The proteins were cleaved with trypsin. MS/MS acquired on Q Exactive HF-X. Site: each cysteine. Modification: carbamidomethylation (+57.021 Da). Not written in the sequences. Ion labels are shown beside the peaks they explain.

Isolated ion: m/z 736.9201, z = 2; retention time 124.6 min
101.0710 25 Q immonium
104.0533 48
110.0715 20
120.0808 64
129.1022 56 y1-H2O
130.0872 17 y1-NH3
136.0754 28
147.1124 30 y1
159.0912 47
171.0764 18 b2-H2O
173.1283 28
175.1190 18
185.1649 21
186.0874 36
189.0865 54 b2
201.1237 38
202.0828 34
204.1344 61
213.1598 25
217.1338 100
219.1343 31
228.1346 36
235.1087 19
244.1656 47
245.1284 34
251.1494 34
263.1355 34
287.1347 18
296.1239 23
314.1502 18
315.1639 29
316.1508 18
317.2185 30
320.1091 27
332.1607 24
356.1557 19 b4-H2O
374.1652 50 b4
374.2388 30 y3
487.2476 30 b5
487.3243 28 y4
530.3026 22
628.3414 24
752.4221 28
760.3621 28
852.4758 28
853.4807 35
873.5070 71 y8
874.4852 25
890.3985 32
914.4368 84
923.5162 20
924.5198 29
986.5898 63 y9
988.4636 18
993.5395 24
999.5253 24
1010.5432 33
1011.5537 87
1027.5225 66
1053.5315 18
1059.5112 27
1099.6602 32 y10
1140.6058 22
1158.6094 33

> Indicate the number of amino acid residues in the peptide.
It has 14 residues.

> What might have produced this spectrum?
STGQIIADSILNLK
How sure: 0.99

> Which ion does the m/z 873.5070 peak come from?
The ion observed at m/z 873.5070 is y8. It represents the last 8 residues (ADSILNLK), charge 1+.

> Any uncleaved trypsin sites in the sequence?
It has none.

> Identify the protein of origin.
Histone deacetylase 11 (DPMN_118166, A0A9D4GFY1, Dreissena polymorpha), residues 337 to 350.

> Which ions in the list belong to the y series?
y1, y3, y4, y8, y9 and y10.